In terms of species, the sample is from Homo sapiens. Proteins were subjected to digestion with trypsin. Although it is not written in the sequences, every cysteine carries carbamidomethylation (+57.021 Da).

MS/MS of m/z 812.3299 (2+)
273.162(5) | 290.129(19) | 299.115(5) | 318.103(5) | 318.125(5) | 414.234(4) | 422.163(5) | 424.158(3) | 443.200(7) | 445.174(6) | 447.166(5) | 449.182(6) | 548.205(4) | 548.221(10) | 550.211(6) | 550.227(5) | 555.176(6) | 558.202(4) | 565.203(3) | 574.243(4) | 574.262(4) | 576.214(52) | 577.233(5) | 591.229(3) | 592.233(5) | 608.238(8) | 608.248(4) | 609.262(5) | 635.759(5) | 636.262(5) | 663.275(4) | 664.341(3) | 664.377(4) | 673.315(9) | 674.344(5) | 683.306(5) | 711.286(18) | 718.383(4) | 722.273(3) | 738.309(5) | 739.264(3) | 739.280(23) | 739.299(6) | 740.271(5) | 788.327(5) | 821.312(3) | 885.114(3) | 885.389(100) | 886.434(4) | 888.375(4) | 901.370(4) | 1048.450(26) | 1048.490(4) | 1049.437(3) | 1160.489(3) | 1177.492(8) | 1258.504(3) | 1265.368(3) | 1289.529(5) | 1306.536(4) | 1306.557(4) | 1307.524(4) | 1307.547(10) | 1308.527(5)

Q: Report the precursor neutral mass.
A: Subtract 1.00728 from the m/z and multiply the result by 2: 1622.645 Da.

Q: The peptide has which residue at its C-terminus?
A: That is arginine (R).

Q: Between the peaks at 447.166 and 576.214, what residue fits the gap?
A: The peaks are 129.048 apart, matching glutamate (E) with residue mass 129.043.

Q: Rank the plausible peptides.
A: MWEEYPDVY(ph)GVR
Confidence in the match: 0.99
Other contenders: none in contention

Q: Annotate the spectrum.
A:
290.129 → a2
318.125 → b2
443.200 → y7^2+
445.174 → int WEE
447.166 → b3
548.221 → a4
558.202 → b4-18
574.243 → y4
576.214 → b4
608.238 → int WEEY
673.315 → y5
711.286 → a5
738.309 → y11-17^2+
739.280 → b5
788.327 → y6
885.389 → y7
1048.450 → y8
1160.489 → y9-17
1177.492 → y9
1289.529 → y10-17
1306.536 → y10

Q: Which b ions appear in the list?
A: b2, b3, b4 and b5.

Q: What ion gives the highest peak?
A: m/z 885.389 represents y7, namely the last 7 residues (PDVYGVR), charge 1+.